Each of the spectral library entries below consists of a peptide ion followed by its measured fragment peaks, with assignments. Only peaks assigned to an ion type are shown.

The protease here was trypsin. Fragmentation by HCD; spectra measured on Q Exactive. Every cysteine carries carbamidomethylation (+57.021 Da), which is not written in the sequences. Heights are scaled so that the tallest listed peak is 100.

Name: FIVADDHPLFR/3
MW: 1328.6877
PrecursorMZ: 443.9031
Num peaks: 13
110.072 11 immonium H
120.081 100 immonium F
143.118 17 VA-CO internal
171.113 13 VA internal
175.119 32 y1
233.164 83 a2
261.159 18 b2
335.197 8 y5++
450.221 16 y7++
485.740 33 y8++
532.324 57 y4
535.273 42 y9++
669.381 15 y5
ID confidence: near certain, 99%

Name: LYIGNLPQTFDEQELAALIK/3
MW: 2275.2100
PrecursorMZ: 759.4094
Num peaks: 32
226.118 52 PQ internal
249.159 100 a2
260.196 38 y2
277.154 90 b2
285.155 41 IGN internal
309.155 19 PQT-H2O internal
327.165 23 PQT internal
373.280 29 y3
390.239 13 b3
398.239 24 IGNL internal
444.317 44 y4
515.355 54 y5
544.276 48 b5-NH3
561.302 37 b5
589.260 41 PQTFD internal
628.439 63 y6
646.392 19 a6
657.360 47 b6-NH3
674.387 66 b6
718.299 14 PQTFDE internal
757.479 69 y7
792.916 31 y14-H2O++
793.414 39 y14-NH3++
801.921 61 y14++
868.515 19 y8-NH3
885.540 44 y8
899.500 13 b8
1000.546 15 b9
1014.582 34 y9
1129.608 69 y10
1276.678 29 y11
1377.725 34 y12
ID confidence: near certain, 99%

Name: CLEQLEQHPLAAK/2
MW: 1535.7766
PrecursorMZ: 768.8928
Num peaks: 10
129.102 64 y1-H2O
147.113 33 y1
201.123 37 y2-NH3
246.127 100 a2
403.161 29 b3
499.323 75 y5
760.377 53 p-NH3++
893.483 48 y8
1006.577 36 y9
1263.662 44 y11
ID confidence: near certain, 99%

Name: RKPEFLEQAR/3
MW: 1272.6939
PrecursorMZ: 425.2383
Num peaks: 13
101.071 10 immonium Q
102.055 9 immonium E
120.081 100 immonium F
175.119 26 y1
246.155 12 y2
329.686 20 b5++
374.214 35 y3
485.243 11 y4-H2O
503.256 90 y4
511.298 22 b4
616.340 45 y5
658.372 15 b5
763.409 14 y6
ID confidence: near certain, 99%